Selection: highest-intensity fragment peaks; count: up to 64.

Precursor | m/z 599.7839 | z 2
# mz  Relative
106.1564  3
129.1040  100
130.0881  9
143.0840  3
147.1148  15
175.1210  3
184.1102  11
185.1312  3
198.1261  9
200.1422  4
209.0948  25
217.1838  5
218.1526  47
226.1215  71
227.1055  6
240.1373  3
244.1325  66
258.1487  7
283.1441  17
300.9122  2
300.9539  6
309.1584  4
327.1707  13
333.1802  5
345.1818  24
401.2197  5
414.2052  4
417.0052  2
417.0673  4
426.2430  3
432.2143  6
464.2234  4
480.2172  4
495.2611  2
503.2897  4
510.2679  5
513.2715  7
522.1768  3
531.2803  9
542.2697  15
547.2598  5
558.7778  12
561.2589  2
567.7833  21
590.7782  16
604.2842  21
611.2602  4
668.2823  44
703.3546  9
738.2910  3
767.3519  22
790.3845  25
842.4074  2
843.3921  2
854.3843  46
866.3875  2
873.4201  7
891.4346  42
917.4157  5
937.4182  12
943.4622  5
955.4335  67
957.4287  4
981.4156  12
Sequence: DKTSVGM(ox)MDAK
Estimated probability: 0.55
Alternative assignments: DKTSVGMM(ox)DAK (0.45)
Localization is not certain.
Ion assignments under the best match: 129.10 y1-H2O; 130.09 y1-NH3; 147.11 y1; 200.14 y2-H2O; 218.15 y2; 226.12 b2-H2O; 227.11 b2-NH3; 244.13 b2; 327.17 b3-H2O; 333.18 y3; 345.18 b3; 414.21 b4-H2O; 432.21 b4; 464.22 y4; 503.29 a5; 510.27 y10-CH4SO++; 513.27 b5-H2O; 531.28 b5; 542.27 y10++; 547.26 y5-CH4SO; 567.78 precursor-CH4SO++; 590.78 precursor-H2O++; 604.28 y6-CH4SO; 611.26 y5; 668.28 y6; 703.35 y7-CH4SO; 767.35 y7; 790.38 y8-CH4SO; 854.38 y8; 866.39 b8; 891.43 y9-CH4SO; 917.42 b9-CH4SO; 937.42 y9-H2O; 955.43 y9; 981.42 b9

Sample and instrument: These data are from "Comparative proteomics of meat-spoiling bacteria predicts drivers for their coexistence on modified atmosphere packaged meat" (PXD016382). Conditions of this sample: material: bacterial cells; medium: meat simulation medium; time: exponential growth phase. Proteolysis was carried out with trypsin. Run on Q Exactive HF-X, fragmented with HCD.